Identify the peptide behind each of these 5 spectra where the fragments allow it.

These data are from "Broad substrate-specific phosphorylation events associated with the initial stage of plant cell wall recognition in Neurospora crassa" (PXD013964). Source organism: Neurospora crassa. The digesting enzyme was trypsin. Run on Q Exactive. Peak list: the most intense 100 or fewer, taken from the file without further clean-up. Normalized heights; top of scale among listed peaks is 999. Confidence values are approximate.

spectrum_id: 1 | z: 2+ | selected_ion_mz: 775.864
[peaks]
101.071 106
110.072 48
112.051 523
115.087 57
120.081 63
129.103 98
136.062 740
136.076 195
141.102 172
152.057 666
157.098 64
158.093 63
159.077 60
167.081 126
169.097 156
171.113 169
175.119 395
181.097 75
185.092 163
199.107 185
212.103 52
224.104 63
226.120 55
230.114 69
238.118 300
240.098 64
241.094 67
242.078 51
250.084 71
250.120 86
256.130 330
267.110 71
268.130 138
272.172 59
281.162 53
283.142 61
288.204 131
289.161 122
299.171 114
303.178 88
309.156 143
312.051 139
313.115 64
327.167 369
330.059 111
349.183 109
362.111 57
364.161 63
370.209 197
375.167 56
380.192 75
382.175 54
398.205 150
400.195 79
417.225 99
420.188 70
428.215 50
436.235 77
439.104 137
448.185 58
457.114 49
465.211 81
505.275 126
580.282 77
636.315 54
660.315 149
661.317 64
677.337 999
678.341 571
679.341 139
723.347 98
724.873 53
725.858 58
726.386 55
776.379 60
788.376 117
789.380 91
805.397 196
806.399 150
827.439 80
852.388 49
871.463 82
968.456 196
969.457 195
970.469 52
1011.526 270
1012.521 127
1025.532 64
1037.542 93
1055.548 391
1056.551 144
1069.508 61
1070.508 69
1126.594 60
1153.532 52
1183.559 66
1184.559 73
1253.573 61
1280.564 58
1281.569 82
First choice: APSAAPSPAAS[Phospho]STSLR
Probability: 0.30
Close rivals: APSAAPSPAASS[Phospho]TSLR (confidence 0.25); APSAAPS[Phospho]PAASSTSLR (confidence 0.15); APSAAPSPAASSTS[Phospho]LR (confidence 0.10)
Peak annotations (best match): 141.102 [a2] | 158.093 [y1-17] | 169.097 [b2] | 175.119 [y1] | 212.103 [internal SAA-18] | 230.114 [internal SAA] | 238.118 [b3-18] | 256.130 [b3] | 288.204 [y2] | 299.171 [a4] | 309.156 [b4-18] | 327.167 [b4] | 370.209 [a5] | 380.192 [b5-18] | 398.205 [b5] | 436.235 [y9-98^2+] | 871.463 [y9-98] | 1055.548 [y11-98] | 1056.551 [y11-98 iso1] | 1126.594 [y12-98] | 1153.532 [y11]

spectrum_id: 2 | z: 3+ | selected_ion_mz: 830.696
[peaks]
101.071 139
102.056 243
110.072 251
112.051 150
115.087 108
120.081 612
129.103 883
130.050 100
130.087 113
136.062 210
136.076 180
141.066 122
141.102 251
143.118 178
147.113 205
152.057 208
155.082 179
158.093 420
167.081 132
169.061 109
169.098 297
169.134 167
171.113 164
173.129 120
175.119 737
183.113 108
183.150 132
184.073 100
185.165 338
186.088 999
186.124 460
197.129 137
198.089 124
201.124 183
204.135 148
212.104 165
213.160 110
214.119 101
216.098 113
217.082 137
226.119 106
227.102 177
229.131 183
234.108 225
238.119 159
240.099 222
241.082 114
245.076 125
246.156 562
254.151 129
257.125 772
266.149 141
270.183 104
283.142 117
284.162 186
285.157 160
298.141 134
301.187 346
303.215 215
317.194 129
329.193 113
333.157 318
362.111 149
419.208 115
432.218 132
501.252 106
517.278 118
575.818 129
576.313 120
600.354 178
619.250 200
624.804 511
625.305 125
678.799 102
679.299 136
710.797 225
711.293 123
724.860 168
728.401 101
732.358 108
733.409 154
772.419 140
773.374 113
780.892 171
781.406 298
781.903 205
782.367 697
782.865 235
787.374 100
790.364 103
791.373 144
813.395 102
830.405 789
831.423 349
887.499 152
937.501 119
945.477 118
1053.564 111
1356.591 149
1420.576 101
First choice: NAAVNAFVGKPPSTS[Phospho]DGM[Oxidation]SMADAR
Probability: 0.35
Close rivals: NAAVNAFVGKPPSTSDGM[Oxidation]S[Phospho]MADAR (confidence 0.30); NAAVNAFVGKPPST[Phospho]SDGM[Oxidation]SMADAR (confidence 0.10); NAAVNAFVGKPPS[Phospho]TSDGM[Oxidation]SMADAR (confidence 0.10)
Peak annotations (best match): 120.081 [Imm-F] | 158.093 [a2] | 169.061 [b2-17] | 175.119 [y1] | 186.088 [b2] | 229.131 [a3] | 240.099 [b3-17] | 246.156 [y2] | 257.125 [b3] | 285.157 [internal AVN] | 333.157 [internal NAF] | 432.218 [y4] | 710.797 [y14-98^2+] | 711.293 [y14-98^2+ iso1] | 1420.576 [y14-98]

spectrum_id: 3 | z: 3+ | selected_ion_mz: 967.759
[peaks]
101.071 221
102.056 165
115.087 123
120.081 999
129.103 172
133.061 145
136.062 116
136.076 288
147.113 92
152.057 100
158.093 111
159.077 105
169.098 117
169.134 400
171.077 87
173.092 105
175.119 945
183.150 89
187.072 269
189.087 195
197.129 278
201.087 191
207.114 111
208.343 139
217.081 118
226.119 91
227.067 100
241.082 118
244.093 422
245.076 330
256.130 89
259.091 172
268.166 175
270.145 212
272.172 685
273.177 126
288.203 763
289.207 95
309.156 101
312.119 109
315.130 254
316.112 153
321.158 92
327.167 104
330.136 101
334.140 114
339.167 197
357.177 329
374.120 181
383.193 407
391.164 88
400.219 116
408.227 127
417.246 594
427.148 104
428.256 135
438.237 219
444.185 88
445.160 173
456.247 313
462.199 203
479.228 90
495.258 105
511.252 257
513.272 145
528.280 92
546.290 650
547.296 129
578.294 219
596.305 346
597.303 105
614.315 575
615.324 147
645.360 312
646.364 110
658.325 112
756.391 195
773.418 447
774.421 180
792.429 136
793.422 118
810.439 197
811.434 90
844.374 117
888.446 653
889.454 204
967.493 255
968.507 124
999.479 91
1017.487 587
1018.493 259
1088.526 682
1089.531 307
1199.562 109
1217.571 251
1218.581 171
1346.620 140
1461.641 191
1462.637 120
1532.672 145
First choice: TSVS[Phospho]VGTPVADQFADEEAEDQVEELR
Probability: 0.60
Close rivals: TSVSVGT[Phospho]PVADQFADEEAEDQVEELR (confidence 0.30); TS[Phospho]VSVGTPVADQFADEEAEDQVEELR (confidence 0.10)
Peak annotations (best match): 101.071 [Imm-Q] | 102.056 [Imm-E] | 120.081 [Imm-F] | 158.093 [y1-17] | 159.077 [internal GT] | 169.134 [internal PV-28] | 171.077 [b2-18] | 173.092 [internal EA-28] | 175.119 [y1] | 187.072 [internal AD] | 189.087 [b2] | 197.129 [internal PV] | 201.087 [internal EA] | 217.081 [internal DE-28] | 227.067 [internal DE-18] | 241.082 [internal EE-18] | 244.093 [internal DQ] | 245.076 [internal DE] | 256.130 [internal GTP] | 259.091 [internal EE] | 268.166 [internal PVA] | 270.145 [b3-18] | 288.203 [y2] | 289.207 [y2 iso1] | 315.130 [internal ADQ] | 334.140 [internal FAD] | 357.177 [b4-98] | 374.120 [internal DEE] | 383.193 [internal PVAD] | 391.164 [internal DQF] | 400.219 [y3-17] | 417.246 [y3] | 445.160 [internal ADEE] | 456.247 [b5-98] | 462.199 [internal ADQF] | 511.252 [internal PVADQ] | 513.272 [b6-98] | 528.280 [y4-18] | 546.290 [y4] | 547.296 [y4 iso1] | 614.315 [b7-98] | 615.324 [b7-98 iso1] | 645.360 [y5] | 646.364 [y5 iso1] | 658.325 [internal PVADQF] | 756.391 [y6-17] | 773.418 [y6] | 774.421 [y6 iso1] | 810.439 [b9-98] | 888.446 [y7] | 889.454 [y7 iso1] | 999.479 [y8-18] | 1017.487 [y8] | 1018.493 [y8 iso1] | 1088.526 [y9] | 1089.531 [y9 iso1] | 1199.562 [y10-18] | 1217.571 [y10] | 1218.581 [y10 iso1] | 1346.620 [y11] | 1461.641 [y12] | 1462.637 [y12 iso1] | 1532.672 [y13]

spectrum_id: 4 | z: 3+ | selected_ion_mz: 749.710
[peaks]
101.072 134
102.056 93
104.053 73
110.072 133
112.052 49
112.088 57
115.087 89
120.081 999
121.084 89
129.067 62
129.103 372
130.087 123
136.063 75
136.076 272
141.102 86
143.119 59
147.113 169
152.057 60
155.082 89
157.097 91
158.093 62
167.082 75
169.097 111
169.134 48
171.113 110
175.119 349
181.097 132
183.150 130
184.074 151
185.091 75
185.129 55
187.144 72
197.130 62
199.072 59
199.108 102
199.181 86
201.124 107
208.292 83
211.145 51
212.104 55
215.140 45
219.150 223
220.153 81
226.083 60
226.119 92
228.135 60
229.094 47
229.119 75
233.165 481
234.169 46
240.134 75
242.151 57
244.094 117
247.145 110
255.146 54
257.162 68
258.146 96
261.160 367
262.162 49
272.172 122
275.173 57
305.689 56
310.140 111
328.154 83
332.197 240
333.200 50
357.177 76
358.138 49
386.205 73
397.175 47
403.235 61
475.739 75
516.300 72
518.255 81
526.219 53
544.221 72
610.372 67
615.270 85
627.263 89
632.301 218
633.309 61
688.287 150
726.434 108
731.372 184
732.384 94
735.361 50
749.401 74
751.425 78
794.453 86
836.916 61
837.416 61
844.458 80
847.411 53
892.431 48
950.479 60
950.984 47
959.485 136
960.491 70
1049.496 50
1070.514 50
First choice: FLAAPTESETLQDLVNNEQK
Probability: 0.99
Close rivals: none
Share of listed intensity explained: 46% | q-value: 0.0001 | Stretches of unproven order: F1-L2, P5-Q12, N17-E18
Peak annotations: 101.072 [Imm-Q] | 102.056 [Imm-E] | 120.081 [Imm-F] | 121.084 [Imm-F iso1] | 129.103 [y1-18] | 130.087 [y1-17] | 147.113 [y1] | 233.165 [a2] | 234.169 [a2 iso1] | 240.134 [internal AAP] | 257.162 [y2-18] | 258.146 [y2-17] | 261.160 [b2] | 262.162 [b2 iso1] | 275.173 [y2] | 310.140 [internal PTE-18] | 328.154 [internal PTE] | 332.197 [b3] | 333.200 [b3 iso1] | 357.177 [y6-18^2+] | 358.138 [internal NNE] | 386.205 [y3-18] | 403.235 [b4] | 518.255 [y4] | 615.270 [y5-17] | 632.301 [y5] | 633.309 [y5 iso1] | 731.372 [y6] | 844.458 [y7] | 959.485 [y8] | 960.491 [y8 iso1] | 1070.514 [y9-17]

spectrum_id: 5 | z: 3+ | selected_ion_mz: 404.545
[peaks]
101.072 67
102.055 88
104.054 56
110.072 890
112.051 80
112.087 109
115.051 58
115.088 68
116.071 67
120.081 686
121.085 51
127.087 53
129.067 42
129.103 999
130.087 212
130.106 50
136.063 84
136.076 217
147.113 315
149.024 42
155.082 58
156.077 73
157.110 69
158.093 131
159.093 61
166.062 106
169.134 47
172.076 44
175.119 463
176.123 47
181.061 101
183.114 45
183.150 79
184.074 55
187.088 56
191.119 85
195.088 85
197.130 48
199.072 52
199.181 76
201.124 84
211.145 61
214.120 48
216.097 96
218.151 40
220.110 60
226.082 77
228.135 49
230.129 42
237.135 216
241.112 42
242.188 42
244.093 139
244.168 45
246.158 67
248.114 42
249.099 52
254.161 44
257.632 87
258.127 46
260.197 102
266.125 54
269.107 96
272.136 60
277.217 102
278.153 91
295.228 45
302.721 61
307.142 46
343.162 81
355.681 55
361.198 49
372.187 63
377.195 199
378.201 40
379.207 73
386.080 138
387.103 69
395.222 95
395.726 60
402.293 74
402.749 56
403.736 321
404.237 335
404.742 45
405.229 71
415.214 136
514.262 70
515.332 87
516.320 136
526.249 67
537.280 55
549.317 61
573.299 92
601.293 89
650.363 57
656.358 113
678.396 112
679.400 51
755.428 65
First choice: GGVNEVLQHMK
Probability: 0.99
Close rivals: none
Share of listed intensity explained: 31% | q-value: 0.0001 | Stretches of unproven order: N4-E5
Peak annotations: 101.072 [Imm-Q] | 102.055 [Imm-E] | 104.054 [Imm-M] | 110.072 [Imm-H] | 115.051 [b2] | 129.103 [y1-18] | 130.087 [y1-17] | 130.106 [y1-18 iso1] | 147.113 [y1] | 214.120 [b3] | 272.136 [y4^2+] | 278.153 [y2] | 343.162 [internal VNE] | 415.214 [y3] | 526.249 [y4-17] | 656.358 [y5] | 755.428 [y6]